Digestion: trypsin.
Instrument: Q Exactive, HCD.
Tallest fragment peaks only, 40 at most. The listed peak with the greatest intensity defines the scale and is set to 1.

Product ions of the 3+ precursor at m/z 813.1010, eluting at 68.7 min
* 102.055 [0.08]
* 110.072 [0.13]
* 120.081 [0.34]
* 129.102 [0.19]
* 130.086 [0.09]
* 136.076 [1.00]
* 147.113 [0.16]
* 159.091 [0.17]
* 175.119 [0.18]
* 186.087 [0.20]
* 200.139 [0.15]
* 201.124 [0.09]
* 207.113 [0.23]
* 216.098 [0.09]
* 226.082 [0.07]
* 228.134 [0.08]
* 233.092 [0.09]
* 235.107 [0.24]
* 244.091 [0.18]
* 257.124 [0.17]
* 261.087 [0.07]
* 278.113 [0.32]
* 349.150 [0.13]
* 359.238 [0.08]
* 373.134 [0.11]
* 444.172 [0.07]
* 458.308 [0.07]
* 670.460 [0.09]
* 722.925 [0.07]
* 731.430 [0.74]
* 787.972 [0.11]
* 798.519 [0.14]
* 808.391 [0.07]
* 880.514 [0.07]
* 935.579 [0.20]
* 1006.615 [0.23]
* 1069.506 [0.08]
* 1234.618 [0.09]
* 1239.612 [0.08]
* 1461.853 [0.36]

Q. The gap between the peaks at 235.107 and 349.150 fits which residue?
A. For a gap of 114.043, the match is asparagine (N), with residue mass 114.043.

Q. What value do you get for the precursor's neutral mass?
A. First m/z − 1.00728, then × 3: 2436.281 Da.

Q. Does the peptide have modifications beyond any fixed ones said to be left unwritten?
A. No, none.

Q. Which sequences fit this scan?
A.
1) YANEEAANLPGTTVAHQLVVAIR | 99%

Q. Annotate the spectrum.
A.
mz,ion
175.119,y1
359.238,y3
458.308,y4
670.460,y6
798.519,y7
935.579,y8
1006.615,y9
1461.853,y14
731.430,y14(2+)
787.972,y15(2+)
880.514,y17(2+)
235.107,b2
349.150,b3
207.113,a2
186.087,int AN
200.139,int NL-CO
201.124,int TV
216.098,int NE-CO
226.082,int NE-H2O
228.134,int NL
244.091,int NE
257.124,int AAN
373.134,int NEE
444.172,int ANEE
102.055,imm E
110.072,imm H
136.076,imm Y